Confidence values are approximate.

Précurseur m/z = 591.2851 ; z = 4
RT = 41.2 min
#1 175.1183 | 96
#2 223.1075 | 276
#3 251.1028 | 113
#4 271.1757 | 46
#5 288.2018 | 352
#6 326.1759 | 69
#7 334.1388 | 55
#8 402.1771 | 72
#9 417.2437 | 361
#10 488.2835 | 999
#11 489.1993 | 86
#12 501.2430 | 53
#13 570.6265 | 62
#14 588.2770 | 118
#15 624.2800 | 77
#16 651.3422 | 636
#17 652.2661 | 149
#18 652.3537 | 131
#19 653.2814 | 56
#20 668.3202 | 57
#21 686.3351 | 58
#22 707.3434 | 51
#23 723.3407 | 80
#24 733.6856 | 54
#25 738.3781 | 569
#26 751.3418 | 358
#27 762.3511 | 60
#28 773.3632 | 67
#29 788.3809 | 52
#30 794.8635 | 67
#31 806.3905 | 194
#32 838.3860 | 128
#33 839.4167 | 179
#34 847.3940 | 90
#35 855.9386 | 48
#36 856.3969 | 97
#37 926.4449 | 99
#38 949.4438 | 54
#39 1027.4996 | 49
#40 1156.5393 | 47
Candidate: YSTYHVPTKEETSTSYAELR (confidence 0.99)
Modified residues: none; Precursor mass error: -0.5 ppm; Matched intensity: 87%; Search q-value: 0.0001; Source protein: Titin (Ttn, A2ASS6); Position in protein: 33949-33968; Taxon: Mus musculus; Residues whose order the peaks leave open: T3-H5, P7-T8, K9-E10
Peaks accounted for:
#1 175.1183 | 96 [y1]
#2 223.1075 | 276 [a2]
#3 251.1028 | 113 [b2]
#4 271.1757 | 46 [y2-NH3]
#5 288.2018 | 352 [y2]
#6 326.1759 | 69 [y5++]
#7 334.1388 | 55 [b3-H2O]
#8 402.1771 | 72 [int. TYH]
#9 417.2437 | 361 [y3]
#10 488.2835 | 999 [y4]
#11 489.1993 | 86 [n/a]
#12 501.2430 | 53 [int. TYHV]
#13 570.6265 | 62 [n/a]
#14 588.2770 | 118 [n/a]
#15 624.2800 | 77 [n/a]
#16 651.3422 | 636 [y5]
#17 652.2661 | 149 [b5]
#18 652.3537 | 131 [n/a]
#19 653.2814 | 56 [n/a]
#20 668.3202 | 57 [b11++]
#21 686.3351 | 58 [int. PTKEET]
#22 707.3434 | 51 [y12++]
#23 723.3407 | 80 [a6]
#24 733.6856 | 54 [y19+++]
#25 738.3781 | 569 [y6]
#26 751.3418 | 358 [b6]
#27 762.3511 | 60 [b13++]
#28 773.3632 | 67 [n/a]
#29 788.3809 | 52 [n/a]
#30 794.8635 | 67 [n/a]
#31 806.3905 | 194 [y14++]
#32 838.3860 | 128 [n/a]
#33 839.4167 | 179 [y7]
#34 847.3940 | 90 [b15-H2O++]
#35 855.9386 | 48 [y15++]
#36 856.3969 | 97 [b15++]
#37 926.4449 | 99 [y8]
#38 949.4438 | 54 [b8]
#39 1027.4996 | 49 [y9]
#40 1156.5393 | 47 [y10]

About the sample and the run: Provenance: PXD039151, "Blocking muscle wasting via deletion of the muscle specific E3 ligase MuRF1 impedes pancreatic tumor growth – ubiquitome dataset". organism=Mus musculus. The study asks whether the muscle-specific E3 ubiquitin ligase MuRF1 is required for muscle wasting caused by pancreatic cancer. Wild-type and MuRF1 knockout mice received orthotopic KPC pancreatic tumor cells or saline (sham), and tibialis anterior muscles were collected over tumor progression. This dataset covers the ubiquitinome, measured on pooled muscle samples per group. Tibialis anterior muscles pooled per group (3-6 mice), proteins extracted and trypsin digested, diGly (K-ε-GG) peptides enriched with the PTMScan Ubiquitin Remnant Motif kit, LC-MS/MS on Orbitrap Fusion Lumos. The sample: material: tibialis anterior muscle (pooled); extract: diGly (K-ε-GG) ubiquitin remnant peptide enrichment. The digesting enzyme was trypsin. Instrument = Orbitrap Fusion Lumos; fragmentation = HCD.